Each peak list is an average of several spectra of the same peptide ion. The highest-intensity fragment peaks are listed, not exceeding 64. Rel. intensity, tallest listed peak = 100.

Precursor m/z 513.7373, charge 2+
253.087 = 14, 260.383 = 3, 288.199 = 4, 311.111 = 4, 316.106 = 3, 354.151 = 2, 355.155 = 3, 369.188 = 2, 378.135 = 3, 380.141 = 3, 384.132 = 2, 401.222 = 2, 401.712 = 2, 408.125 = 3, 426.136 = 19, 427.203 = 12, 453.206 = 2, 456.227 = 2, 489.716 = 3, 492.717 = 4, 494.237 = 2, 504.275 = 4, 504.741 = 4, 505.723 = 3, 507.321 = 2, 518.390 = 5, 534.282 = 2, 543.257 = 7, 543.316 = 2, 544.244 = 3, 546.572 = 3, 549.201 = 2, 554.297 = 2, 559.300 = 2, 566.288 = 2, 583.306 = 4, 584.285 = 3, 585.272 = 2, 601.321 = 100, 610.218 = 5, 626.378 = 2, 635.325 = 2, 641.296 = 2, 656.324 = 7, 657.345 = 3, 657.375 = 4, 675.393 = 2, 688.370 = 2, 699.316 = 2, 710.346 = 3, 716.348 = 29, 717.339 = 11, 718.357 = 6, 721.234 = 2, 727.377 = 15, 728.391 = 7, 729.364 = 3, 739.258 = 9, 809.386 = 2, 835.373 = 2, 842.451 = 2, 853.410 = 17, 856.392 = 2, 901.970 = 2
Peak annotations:
y2: 288.20
y4: 504.28
y5: 601.32
y6: 716.35
y7: 853.41
y7++: 427.20
b2: 311.11
b3: 426.14
b5: 610.22
b6: 739.26
y5-H2O: 583.31
y5-NH3: 584.29
y6-NH3: 699.32
b3-H2O: 408.13
b4-H2O++: 253.09
b6-H2O: 721.23
y6 iso1: 717.34
Ranked matches: {"(ac)-MHDPSEIR": 0.99}
PTMs: acetylation on the N-terminus
Formula: C42H67N13O15S
Theoretical neutral mass: 1025.4600 Da
Order not fixed by the main ion series: I7-R8

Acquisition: The sample derives from Zea mays. The fragmentation method was CID.